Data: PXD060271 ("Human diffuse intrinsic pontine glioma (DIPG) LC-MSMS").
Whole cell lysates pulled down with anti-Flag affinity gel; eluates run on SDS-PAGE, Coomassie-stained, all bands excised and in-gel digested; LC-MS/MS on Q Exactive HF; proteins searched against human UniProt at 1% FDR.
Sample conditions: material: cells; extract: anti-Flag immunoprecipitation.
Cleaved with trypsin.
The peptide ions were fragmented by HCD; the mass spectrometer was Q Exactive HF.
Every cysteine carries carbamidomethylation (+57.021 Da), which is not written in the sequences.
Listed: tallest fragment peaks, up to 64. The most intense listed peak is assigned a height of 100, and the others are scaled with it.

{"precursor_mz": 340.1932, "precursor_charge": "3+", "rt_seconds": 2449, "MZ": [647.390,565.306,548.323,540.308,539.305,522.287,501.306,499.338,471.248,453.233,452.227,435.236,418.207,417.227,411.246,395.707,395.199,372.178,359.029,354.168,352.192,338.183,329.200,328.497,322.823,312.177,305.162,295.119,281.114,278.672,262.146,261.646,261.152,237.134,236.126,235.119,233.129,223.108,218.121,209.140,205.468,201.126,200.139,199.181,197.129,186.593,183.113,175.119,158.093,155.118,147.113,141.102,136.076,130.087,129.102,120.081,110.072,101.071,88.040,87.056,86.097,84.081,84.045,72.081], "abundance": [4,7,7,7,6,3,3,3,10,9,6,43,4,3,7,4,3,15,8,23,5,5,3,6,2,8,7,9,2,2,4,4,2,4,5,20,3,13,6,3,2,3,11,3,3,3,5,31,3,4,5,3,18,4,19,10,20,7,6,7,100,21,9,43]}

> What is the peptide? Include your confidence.
HPHVLPYR
Probability correct: 0.99

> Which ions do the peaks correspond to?
| m/z | ion |
|---|---|
| 175.119 | y1 |
| 338.183 | y2 |
| 435.236 | y3 |
| 218.121 | y3^2 |
| 548.323 | y4 |
| 647.390 | y5 |
| 235.119 | b2 |
| 372.178 | b3 |
| 186.593 | b3^2 |
| 471.248 | b4 |
| 236.126 | b4^2 |
| 158.093 | y1-17 |
| 417.227 | y3-18 |
| 418.207 | y3-17 |
| 354.168 | b3-18 |
| 453.233 | b4-18 |
| 209.140 | internal-HV-28 |
| 237.134 | internal-HV |
| 72.081 | immonium V |
| 86.097 | immonium L/I |
| 110.072 | immonium H |
| 136.076 | immonium Y |